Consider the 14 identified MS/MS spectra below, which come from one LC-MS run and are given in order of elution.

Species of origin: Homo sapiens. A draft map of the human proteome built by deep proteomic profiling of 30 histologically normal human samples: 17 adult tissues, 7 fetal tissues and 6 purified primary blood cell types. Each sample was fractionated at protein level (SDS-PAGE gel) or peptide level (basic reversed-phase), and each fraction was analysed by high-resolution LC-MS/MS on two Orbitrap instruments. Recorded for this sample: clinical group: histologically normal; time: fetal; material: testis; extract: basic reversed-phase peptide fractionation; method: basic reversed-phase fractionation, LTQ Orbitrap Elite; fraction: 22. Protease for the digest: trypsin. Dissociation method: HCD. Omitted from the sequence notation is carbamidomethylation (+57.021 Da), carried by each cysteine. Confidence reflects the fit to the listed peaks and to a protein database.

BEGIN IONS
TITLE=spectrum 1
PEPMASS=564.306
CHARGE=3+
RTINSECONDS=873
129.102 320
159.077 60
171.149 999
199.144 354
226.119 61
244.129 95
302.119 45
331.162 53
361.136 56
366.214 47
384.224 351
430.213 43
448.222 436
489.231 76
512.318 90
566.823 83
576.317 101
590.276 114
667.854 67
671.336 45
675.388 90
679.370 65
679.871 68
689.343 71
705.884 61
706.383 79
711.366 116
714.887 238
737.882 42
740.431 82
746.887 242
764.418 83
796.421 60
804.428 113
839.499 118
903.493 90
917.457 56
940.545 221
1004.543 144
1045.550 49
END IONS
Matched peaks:
a2: 171.15
y4: 448.22
b2: 199.14
y4-CH4SO: 384.22
y1-H2O: 129.10
y14^2: 746.89
y14-CH4SO^2: 714.89
y9-CH4SO: 940.55
y9: 1004.54
y8-CH4SO: 839.50
y13^2: 711.37
y7: 804.43
y5: 576.32
internal-DK: 244.13
y5-CH4SO: 512.32
y8: 903.49
y6: 675.39
y15-CH4SO^2: 764.42
y10^2: 566.82
y7-CH4SO: 740.43
y13-CH4SO^2 iso1: 679.87
y12^2: 667.85
y13-CH4SO^2: 679.37
y15^2: 796.42
internal-AS: 159.08
internal-ASSD: 361.14
internal-SDK: 331.16
internal-PGM[+15.9949]: 302.12
y4-H2O: 430.21
y14-H2O^2: 737.88
Proposed sequence: VVASSDKTVEVKPGM[+15.9949]K, 0.99
Mods: oxidation on M15
Source protein: CREB-binding protein (CREBBP, Q92793)

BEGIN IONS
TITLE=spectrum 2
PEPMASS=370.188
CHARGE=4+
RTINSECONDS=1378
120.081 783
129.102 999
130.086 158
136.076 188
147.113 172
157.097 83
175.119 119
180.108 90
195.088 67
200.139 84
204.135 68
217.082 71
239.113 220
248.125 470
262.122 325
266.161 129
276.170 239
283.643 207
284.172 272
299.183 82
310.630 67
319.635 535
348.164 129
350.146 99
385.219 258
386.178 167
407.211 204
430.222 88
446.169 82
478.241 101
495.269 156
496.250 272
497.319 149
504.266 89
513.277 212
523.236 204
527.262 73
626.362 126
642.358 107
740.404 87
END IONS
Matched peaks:
y1-H2O: 129.10
immonium F: 120.08
y2: 284.17
y4-NH3: 496.25
y3: 385.22
b2: 276.17
y4: 513.28
b3: 407.21
y1: 147.11
y1-NH3: 130.09
y4-H2O: 495.27
y2-H2O: 266.16
y5: 626.36
b4: 504.27
y6: 740.40
internal-PSM[+15.9949]N: 446.17
y9-H2O^2: 527.26
Proposed sequence: FKMPSM[+15.9949]NIQTHK, 0.95
Mods: oxidation on M6
Source protein: Neuroblast differentiation-associated protein AHNAK (AHNAK, Q09666)

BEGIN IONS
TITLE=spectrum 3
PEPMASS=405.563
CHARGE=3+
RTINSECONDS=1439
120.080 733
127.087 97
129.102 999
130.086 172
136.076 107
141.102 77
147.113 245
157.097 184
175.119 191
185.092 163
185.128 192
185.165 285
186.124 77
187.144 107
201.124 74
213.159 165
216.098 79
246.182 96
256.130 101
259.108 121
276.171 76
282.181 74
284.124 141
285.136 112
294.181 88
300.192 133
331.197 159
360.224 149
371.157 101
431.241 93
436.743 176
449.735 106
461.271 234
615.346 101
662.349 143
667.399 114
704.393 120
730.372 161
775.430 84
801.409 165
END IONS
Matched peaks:
y1-H2O: 129.10
y1: 147.11
y4: 461.27
y8^2: 436.74
y1-NH3: 130.09
y3: 360.22
y6: 704.39
y2: 246.18
y7: 775.43
Proposed sequence: [+43.0058]-VLSPADKTNVK, 0.99
Mods: carbamylation on the N-terminus
Source protein: Hemoglobin subunit alpha (HBA1, P69905)

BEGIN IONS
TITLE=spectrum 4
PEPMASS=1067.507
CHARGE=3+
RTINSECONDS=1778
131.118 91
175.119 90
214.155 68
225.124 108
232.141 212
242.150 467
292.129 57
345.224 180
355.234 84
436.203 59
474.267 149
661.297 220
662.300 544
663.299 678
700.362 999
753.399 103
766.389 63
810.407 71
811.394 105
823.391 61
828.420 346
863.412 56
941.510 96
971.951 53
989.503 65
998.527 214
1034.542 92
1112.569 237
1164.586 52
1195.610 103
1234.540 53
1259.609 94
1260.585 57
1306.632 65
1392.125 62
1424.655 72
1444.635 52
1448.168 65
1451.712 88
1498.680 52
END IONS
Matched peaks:
y6: 700.36
b2: 242.15
y7: 828.42
y10: 1112.57
y9: 998.53
y2: 232.14
y3: 345.22
y4: 474.27
b2-NH3: 225.12
y7-NH3: 811.39
y11-CH4SO: 1195.61
y8: 941.51
y11: 1259.61
b9: 1034.54
y1: 175.12
b13-H2O: 1451.71
b3: 355.23
y7-H2O: 810.41
a2: 214.16
Proposed sequence: IQLGKDNQHQGSYSEGAQM[+15.9949]NGIQPEEIGR, 0.99
Mods: oxidation on M19
Source protein: General vesicular transport factor p115 (USO1, O60763)

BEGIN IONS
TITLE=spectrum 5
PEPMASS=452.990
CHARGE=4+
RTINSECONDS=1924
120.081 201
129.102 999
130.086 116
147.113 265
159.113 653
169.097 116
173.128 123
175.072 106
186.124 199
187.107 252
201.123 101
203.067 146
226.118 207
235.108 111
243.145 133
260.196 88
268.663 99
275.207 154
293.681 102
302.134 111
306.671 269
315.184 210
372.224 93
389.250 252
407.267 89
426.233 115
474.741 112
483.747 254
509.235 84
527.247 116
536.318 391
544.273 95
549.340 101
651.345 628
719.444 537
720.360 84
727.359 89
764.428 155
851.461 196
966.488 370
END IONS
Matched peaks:
y1-H2O: 129.10
internal-SV-CO: 159.11
y5: 651.35
y4: 536.32
y8: 966.49
y1: 147.11
y8^2: 483.75
internal-SV: 187.11
y3: 389.25
immonium F: 120.08
y7: 851.46
y6: 764.43
y2: 275.21
internal-DS: 203.07
internal-NK: 243.15
internal-IS-CO: 173.13
b4-NH3: 527.25
internal-SV-H2O: 169.10
y1-NH3: 130.09
y7^2: 426.23
y8-H2O^2: 474.74
internal-SVD: 302.13
internal-DS-CO: 175.07
internal-IS: 201.12
y4^2: 268.66
b4: 544.27
y3-NH3: 372.22
b6-NH3: 727.36
Proposed sequence: [+43.0058]-KKDEISVDSLDFNKK, 0.99
Mods: carbamylation on the N-terminus
Source protein: Serine/threonine-protein phosphatase 2A 55 kDa regulatory subunit B alpha isoform (PPP2R2A, P63151)

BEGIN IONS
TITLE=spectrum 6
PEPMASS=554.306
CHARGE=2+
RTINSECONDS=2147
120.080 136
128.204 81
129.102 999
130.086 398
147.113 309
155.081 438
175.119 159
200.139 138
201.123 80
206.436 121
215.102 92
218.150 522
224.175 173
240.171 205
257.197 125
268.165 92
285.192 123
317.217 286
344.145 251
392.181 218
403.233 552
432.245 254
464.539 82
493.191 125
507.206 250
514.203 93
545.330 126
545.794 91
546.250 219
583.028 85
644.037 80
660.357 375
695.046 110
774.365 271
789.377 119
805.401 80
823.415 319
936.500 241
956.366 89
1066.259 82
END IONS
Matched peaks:
y1-H2O: 129.10
y2: 218.15
y1-NH3: 130.09
y6: 660.36
y7: 823.42
y1: 147.11
y3: 317.22
b6-NH3: 774.37
y4: 432.25
internal-DID: 344.15
internal-YDID: 507.21
y8: 936.50
b4-NH3: 546.25
internal-LYD: 392.18
y2-H2O: 200.14
y5: 545.33
a2: 257.20
b2: 285.19
b2-NH3: 268.17
internal-DV: 215.10
precursor-NH3^2: 545.79
y2-NH3: 201.12
y7-H2O: 805.40
Proposed sequence: [+43.0058]-KLYDIDVAK, 0.99
Mods: carbamylation on the N-terminus
Source protein: Large ribosomal subunit protein uL23 (RPL23A, P62750)

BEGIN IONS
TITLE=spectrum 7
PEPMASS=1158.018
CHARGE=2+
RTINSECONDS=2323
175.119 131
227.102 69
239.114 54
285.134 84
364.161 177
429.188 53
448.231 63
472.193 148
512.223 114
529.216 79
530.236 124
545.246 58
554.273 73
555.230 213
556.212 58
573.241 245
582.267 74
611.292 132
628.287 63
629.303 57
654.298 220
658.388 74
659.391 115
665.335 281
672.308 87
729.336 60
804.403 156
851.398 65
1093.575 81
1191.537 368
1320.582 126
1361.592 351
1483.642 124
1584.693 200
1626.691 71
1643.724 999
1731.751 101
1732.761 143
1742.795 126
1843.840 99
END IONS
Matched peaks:
y14: 1643.72
y11: 1361.59
b5: 573.24
b6-H2O: 654.30
b5-H2O: 555.23
y6: 804.40
b4: 472.19
y1: 175.12
y15: 1742.80
y16: 1843.84
b6: 672.31
internal-FH: 285.13
y14-NH3: 1626.69
y3: 448.23
a5: 545.25
internal-HT: 239.11
Proposed sequence: [+43.0058]-SGFHTVPGQPGCQDINECLR, 0.90
Mods: carbamylation on the N-terminus
Source protein: Prolow-density lipoprotein receptor-related protein 1 (LRP1, Q07954)

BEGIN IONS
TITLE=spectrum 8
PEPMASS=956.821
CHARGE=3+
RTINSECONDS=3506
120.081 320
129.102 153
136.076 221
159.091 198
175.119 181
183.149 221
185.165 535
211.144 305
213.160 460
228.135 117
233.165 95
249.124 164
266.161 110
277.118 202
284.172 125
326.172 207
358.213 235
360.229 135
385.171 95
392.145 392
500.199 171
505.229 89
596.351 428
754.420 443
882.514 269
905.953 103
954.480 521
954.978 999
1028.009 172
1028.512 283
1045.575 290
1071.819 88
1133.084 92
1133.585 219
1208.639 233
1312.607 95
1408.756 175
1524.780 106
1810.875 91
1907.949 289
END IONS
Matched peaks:
y18^2 iso1: 954.98
a2: 185.17
y18^2: 954.48
b2: 213.16
y8: 754.42
y6: 596.35
internal-FED: 392.15
immonium F: 120.08
internal-PL: 211.14
y10: 1045.58
y18: 1907.95
y19^2 iso1: 1028.51
y9: 882.51
internal-PLF: 358.21
y11: 1208.64
internal-PL-CO: 183.15
immonium Y: 136.08
y21^2 iso1: 1133.59
internal-DPL: 326.17
internal-FE: 277.12
y1: 175.12
y13: 1408.76
y19^2: 1028.01
internal-PATDD: 500.20
internal-FE-CO: 249.12
b3: 360.23
y17^2: 905.95
internal-PATD: 385.17
y21^2: 1133.08
internal-LFED: 505.23
Proposed sequence: VLFEDPLFPATDDSLYYKGTPGPAVR, 0.99
Mods: none
Source protein: Calpain-5 (CAPN5, O15484)

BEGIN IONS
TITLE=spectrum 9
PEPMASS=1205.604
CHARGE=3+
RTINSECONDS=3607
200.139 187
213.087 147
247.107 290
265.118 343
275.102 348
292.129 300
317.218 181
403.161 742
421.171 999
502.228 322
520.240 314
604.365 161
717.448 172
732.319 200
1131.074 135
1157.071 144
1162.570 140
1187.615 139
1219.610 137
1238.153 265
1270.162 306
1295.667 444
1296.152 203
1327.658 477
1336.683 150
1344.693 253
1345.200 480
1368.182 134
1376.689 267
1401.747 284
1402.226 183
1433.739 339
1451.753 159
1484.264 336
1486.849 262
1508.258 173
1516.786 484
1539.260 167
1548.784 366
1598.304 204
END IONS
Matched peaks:
b3: 421.17
b3-H2O: 403.16
y24-CH4SO^2 iso1: 1345.20
b2-H2O: 275.10
a2: 265.12
b4-H2O: 502.23
b4: 520.24
internal-YQ: 292.13
y24^2: 1376.69
y13: 1486.85
y24-CH4SO^2: 1344.69
b6-H2O: 732.32
y3: 317.22
y7: 717.45
y6: 604.37
y20^2: 1162.57
y24-NH3^2: 1368.18
Proposed sequence: EYQVETIVDTLCTNM[+15.9949]LSDKEQLRDISSIGLK, 0.90
Mods: oxidation on M15
Source protein: Cullin-associated NEDD8-dissociated protein 1 (CAND1, Q86VP6)

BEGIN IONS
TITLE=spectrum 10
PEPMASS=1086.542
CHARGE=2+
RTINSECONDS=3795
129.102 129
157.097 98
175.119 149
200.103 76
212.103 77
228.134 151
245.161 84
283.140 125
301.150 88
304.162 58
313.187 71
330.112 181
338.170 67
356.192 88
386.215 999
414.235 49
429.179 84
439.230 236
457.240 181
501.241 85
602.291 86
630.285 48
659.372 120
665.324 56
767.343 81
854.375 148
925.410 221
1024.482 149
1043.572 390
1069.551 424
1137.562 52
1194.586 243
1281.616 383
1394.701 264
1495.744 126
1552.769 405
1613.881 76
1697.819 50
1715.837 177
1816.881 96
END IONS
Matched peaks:
y3: 386.22
y15: 1552.77
y12: 1281.62
y13: 1394.70
y11: 1194.59
b4-H2O: 439.23
y8: 925.41
b4: 457.24
y16: 1715.84
b2: 228.13
y1: 175.12
y9: 1024.48
y7: 854.38
a1: 129.10
y14: 1495.74
internal-AQT-H2O: 283.14
b1: 157.10
y17: 1816.88
internal-AQT: 301.15
b3: 356.19
b5-H2O: 602.29
y4: 501.24
y6: 767.34
internal-PN: 212.10
internal-AQ: 200.10
y10: 1137.56
y16-H2O: 1697.82
y5: 630.29
Proposed sequence: [+43.0058]-LAQTYGTLSGLVASHEDPNR, 0.99
Mods: carbamylation on the N-terminus
Source protein: EMILIN-3 (EMILIN3, Q9NT22)

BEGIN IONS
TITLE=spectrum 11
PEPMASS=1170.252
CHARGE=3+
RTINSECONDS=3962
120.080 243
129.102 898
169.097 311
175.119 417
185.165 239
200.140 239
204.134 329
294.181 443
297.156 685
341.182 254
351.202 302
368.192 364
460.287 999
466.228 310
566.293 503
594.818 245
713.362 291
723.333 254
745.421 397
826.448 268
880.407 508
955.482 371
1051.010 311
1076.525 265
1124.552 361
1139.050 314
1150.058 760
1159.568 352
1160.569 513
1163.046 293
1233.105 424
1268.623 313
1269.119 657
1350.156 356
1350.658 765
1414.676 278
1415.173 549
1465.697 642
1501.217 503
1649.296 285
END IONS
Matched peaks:
y4: 460.29
y24^2 iso1: 1350.66
internal-PAQ: 297.16
y23^2 iso1: 1269.12
y25^2 iso1: 1415.17
y16^2: 880.41
y22^2: 1233.11
y1: 175.12
y7: 745.42
b9-H2O: 955.48
internal-PAQA: 368.19
y24^2: 1350.16
y21^2: 1159.57
y23^2: 1268.62
y25^2: 1414.68
y11^2: 594.82
immonium F: 120.08
a2: 185.17
Proposed sequence: VLPAQATEYAFAFIQVPQ[+0.9840]DDDARTDAVDSVVR, 0.90
Mods: deamidation on Q18
Source protein: Staphylococcal nuclease domain-containing protein 1 (SND1, Q7KZF4)

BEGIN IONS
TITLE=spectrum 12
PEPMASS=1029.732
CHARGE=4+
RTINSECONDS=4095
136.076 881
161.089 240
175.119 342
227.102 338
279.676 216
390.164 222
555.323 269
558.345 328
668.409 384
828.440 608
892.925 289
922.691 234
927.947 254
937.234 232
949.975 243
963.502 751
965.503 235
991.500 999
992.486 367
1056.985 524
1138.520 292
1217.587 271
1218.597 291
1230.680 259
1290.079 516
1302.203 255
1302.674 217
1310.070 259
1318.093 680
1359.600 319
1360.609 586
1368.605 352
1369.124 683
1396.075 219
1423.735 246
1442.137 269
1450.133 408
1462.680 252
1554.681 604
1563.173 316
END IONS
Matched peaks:
b8: 991.50
immonium Y: 136.08
a8: 963.50
y22^2: 1318.09
b7: 828.44
y26-NH3^2: 1554.68
y17^2: 1056.99
y24^2: 1450.13
b6: 668.41
y23^2: 1368.61
y1: 175.12
internal-PE: 227.10
y4: 558.35
y23-H2O^2: 1359.60
y26^2: 1563.17
y18^2: 1138.52
b10 iso1: 1218.60
b10: 1217.59
b5: 555.32
y15^2: 927.95
internal-YPE: 390.16
y4^2: 279.68
Proposed sequence: RSPLTICYPEYTGSNTYEEAAAYIQCQFEDLNRR, 0.90
Mods: only the fixed ones
Source protein: Guanine nucleotide-binding protein G(i) subunit alpha-3 (GNAI3, P08754)

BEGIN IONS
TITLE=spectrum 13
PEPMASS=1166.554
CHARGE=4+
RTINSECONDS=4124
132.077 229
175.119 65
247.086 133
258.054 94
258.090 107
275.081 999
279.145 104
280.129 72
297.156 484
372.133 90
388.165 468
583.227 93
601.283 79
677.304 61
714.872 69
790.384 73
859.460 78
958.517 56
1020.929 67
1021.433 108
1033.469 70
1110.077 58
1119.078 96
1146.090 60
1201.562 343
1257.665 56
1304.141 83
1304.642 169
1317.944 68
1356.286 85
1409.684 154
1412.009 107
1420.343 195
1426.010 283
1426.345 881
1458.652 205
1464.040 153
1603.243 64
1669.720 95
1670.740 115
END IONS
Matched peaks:
b2: 275.08
b37^3 iso1: 1426.35
b3: 388.17
y10: 1201.56
b37^3: 1426.01
y12: 1458.65
a2: 247.09
y17^2 iso1: 1021.43
internal-PC: 258.09
y14: 1669.72
b2-NH3: 258.05
internal-PCNPN: 583.23
internal-PCN: 372.13
y10^2: 601.28
y6: 790.38
y8: 1033.47
y17^2: 1020.93
y1: 175.12
b28^2: 1603.24
y5: 677.30
Proposed sequence: NCIPLDTYLRPSTLGNIVEEVTHPCNPNPCPANELCEVNR, 0.90
Mods: only the fixed ones
Source protein: Reversion-inducing cysteine-rich protein with Kazal motifs (RECK, O95980)

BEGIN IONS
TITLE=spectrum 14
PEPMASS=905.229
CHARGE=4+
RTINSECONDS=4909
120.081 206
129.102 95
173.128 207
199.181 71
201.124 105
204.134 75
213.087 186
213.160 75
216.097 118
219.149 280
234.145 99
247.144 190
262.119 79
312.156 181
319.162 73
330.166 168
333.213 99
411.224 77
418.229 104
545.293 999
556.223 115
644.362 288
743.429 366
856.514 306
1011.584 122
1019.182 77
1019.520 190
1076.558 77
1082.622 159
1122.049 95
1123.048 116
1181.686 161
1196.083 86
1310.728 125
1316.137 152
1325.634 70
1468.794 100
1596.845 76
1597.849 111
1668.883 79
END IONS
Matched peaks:
y5: 545.29
y7: 743.43
y8: 856.51
y6: 644.36
a2: 173.13
immonium F: 120.08
internal-PD: 213.09
b3-H2O: 312.16
b3: 330.17
b11: 1181.69
b10: 1082.62
b25-H2O^2: 1316.14
b12: 1310.73
b9: 1011.58
b15 iso1: 1597.85
b2: 201.12
b14: 1468.79
y2: 234.15
y3: 333.21
y1-H2O: 129.10
b21^2: 1122.05
b4-H2O: 411.22
b15: 1596.85
internal-VI: 213.16
Proposed sequence: SLEVILRAEAVESAQAGDKCDFTGTLIVVPDVSK, 0.90
Mods: only the fixed ones
Source protein: DNA replication licensing factor MCM6 (MCM6, Q14566)